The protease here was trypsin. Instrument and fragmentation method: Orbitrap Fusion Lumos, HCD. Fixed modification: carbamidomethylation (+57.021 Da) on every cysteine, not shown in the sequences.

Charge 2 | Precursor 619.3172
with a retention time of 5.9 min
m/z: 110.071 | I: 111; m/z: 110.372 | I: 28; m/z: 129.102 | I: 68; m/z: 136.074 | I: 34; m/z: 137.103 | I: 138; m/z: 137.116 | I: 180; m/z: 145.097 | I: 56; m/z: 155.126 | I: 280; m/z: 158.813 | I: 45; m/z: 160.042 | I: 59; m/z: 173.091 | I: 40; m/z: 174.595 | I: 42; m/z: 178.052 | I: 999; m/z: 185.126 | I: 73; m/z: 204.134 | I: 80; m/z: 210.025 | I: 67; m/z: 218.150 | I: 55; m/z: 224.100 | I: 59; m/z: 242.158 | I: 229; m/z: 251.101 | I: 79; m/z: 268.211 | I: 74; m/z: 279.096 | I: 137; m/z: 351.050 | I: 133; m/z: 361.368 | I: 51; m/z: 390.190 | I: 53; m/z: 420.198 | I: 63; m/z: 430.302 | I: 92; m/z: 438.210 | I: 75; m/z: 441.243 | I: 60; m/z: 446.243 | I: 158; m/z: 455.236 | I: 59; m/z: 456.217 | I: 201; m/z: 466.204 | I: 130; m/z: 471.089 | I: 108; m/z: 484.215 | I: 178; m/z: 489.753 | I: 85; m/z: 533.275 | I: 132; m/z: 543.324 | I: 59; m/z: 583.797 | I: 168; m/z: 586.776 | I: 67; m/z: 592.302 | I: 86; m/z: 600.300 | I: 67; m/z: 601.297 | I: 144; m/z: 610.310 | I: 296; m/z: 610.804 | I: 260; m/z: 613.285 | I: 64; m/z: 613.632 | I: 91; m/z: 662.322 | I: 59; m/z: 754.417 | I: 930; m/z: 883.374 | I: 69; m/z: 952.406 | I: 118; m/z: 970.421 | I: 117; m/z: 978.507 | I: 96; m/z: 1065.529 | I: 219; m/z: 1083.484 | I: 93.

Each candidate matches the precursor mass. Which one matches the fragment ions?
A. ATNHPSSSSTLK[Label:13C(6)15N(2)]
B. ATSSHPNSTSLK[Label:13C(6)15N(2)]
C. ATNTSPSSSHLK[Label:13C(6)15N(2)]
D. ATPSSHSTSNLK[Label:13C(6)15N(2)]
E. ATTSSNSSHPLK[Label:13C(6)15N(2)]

B fits best. b and y ions matched in the spectrum: 8 for A, 14 for B, 7 for C, 7 for D and 7 for E.

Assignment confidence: 0.99
Fragment assignments:
110.07	Imm-H
137.12	y(1)-H2O
145.10	a(2)
155.13	y(1)
173.09	b(2)
268.21	y(2)
446.24	y(8)^2+
456.22	a(5)
466.20	b(5)-H2O
484.22	b(5)
489.75	y(9)^2+
533.28	y(10)^2+
543.32	y(5)
583.80	y(11)^2+
600.30	int(PNSTSL)
610.31	precursor-H2O^2+
610.80	precursor-NH3^2+
754.42	y(7)
883.37	b(9)
952.41	b(10)-H2O
970.42	b(10)
978.51	y(9)
1065.53	y(10)